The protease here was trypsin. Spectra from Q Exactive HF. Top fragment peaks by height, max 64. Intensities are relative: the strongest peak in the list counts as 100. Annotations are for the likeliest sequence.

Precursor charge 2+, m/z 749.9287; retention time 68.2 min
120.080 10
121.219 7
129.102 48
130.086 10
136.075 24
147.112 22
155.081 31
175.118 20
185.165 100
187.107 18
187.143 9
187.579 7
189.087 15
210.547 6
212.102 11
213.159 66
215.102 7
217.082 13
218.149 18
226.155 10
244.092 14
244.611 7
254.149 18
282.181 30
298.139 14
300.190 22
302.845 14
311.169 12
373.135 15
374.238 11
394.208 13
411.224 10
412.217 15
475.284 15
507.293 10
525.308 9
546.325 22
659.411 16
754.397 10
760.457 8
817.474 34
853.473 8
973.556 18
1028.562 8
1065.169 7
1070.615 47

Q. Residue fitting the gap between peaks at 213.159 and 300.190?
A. Here the gap is 87.031, a match for serine (S) with its residue mass of 87.032.

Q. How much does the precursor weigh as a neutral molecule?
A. 1497.843 Da [(m/z − 1.00728) × 2].

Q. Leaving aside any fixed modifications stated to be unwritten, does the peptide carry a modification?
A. No, none.

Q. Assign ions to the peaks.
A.
147.11 y1 +K
218.15 y2 +A
374.24 y4 +GV
475.28 y5 +T
546.33 y6 +A
659.41 y7 +I
760.46 y8 +T
817.47 y9 +G
973.56 y11 +GV
1070.62 y12 +P
213.16 b2 +LV
300.19 b3 +S
129.10 y1-H2O
130.09 y1-NH3
282.18 b3-H2O
411.22 b4-H2O
185.17 a2
155.08 internal PG
187.11 internal VS
189.09 internal SE-CO
217.08 internal SE
254.15 internal PGV
311.17 internal PGVG
412.22 internal PGVGT

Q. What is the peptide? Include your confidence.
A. LVSEPGVGTIATGVAK
How sure: 99%

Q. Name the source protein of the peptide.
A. Glutamate synthase [NADPH] large chain (gltB, B4EXM7, Proteus mirabilis), residues 999 to 1014.

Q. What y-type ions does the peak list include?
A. y1, y2, y4, y5, y6, y7, y8, y9, y11 and y12.

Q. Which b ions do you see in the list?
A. b2 and b3.

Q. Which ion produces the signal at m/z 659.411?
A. The signal at m/z 659.411 corresponds to y7, namely the last 7 residues (IATGVAK), charge 1+.